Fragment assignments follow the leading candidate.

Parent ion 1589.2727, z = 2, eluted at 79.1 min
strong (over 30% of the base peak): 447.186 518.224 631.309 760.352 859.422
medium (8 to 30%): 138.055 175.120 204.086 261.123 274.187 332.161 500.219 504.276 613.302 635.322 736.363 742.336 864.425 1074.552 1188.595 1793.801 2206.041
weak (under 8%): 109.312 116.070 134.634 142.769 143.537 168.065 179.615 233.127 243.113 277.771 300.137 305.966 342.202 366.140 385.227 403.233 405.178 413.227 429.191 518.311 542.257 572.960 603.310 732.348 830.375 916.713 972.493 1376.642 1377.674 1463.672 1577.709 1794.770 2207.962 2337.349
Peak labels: 175.120 y1 +R, 274.187 y2 +V, 403.233 y3 +E, 504.276 y4 +T, 635.322 y5 +M, 736.363 y6 +T, 864.425 y7 +Q, 1074.552 y9 +PI, 1188.595 y10 +N, 1376.642 y12 +GM, 1463.672 y13 +S, 1793.801 y16 +SEN, 2206.041 y20, 261.123 b2 +[Acetyl]-AF, 332.161 b3 +A, 447.186 b4 +D, 518.224 b5 +A, 631.309 b6 +L, 760.352 b7 +E, 859.422 b8 +V, 972.493 b9 +I, 243.113 b2-H2O, 500.219 b5-H2O, 613.302 b6-H2O, 742.336 b7-H2O, 233.127 a2, 603.310 a6, 300.137 int PMA, 342.202 int LEV, 405.178 int FADA
Leading candidate: [Acetyl]-AFADALEVIPMALSENSGMNPIQTMTEVR
Confidence in the match: 0.90
Mods: acetylation on the N-terminus
Elemental formula: C136H221N35O46S3
Monoisotopic mass: 3176.5192 Da
Error: +3.7 ppm
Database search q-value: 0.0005
Protein match: T-complex protein 1 subunit epsilon (CCT5, P48643)
Location: 450-478
Protein's organism: Homo sapiens
Precursor neutral mass: 3176.531 Da
Order taken from the database: A1-F2, P10-L13, S14-N16, G18-M19, P21-I22

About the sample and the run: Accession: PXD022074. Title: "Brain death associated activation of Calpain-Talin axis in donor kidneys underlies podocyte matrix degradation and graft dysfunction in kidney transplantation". Sampled organism(s): Homo sapiens. Conditions of this sample: run type: fraction series; material: kidney cortex biopsy, pooled; fraction: gel slice 12. The digest was prepared with trypsin. Analysis was carried out on Q Exactive HF.